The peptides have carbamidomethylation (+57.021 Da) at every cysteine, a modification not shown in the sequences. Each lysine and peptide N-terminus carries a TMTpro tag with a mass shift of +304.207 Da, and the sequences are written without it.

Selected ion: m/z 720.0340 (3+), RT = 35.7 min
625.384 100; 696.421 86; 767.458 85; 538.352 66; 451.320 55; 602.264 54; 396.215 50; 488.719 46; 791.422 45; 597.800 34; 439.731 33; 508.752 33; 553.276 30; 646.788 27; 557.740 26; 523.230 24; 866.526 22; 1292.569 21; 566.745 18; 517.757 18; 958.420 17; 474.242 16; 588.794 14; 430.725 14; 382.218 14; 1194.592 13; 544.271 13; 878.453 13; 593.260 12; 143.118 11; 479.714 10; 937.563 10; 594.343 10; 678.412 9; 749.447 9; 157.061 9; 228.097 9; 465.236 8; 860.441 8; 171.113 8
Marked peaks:
y3 625.384
y4 696.421
y5 767.458
y2 538.352
y1 451.320
b6-H3PO4 791.422
y6 866.526
b11 1292.569
b7-H2O 958.420
b11-H3PO4 1194.592
b7-H3PO4 878.453
int AV-CO 143.118
y7 937.563
b3 594.343
y4-H2O 678.412
y5-H2O 749.447
int AV 171.113
Top hit: TSTGS(ph)ASSSAAVAASSK - fairly confident, 90%
Monoisotopic mass: 2157.0812 Da | Explained intensity: 53% | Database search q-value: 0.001 | Measured neutral mass: 2157.080 Da | Order not fixed by the main ion series: T1-T3, G4-A10

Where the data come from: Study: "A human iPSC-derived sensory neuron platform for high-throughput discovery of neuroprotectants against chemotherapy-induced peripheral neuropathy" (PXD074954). The sample was obtained from Homo sapiens. The sample: run type: fraction series; extract: Fe-NTA phosphopeptide enrichment; fraction: 20. Protein digestion was performed with trypsin. The fragmentation method was HCD, and the measurements were made on Orbitrap Ascend.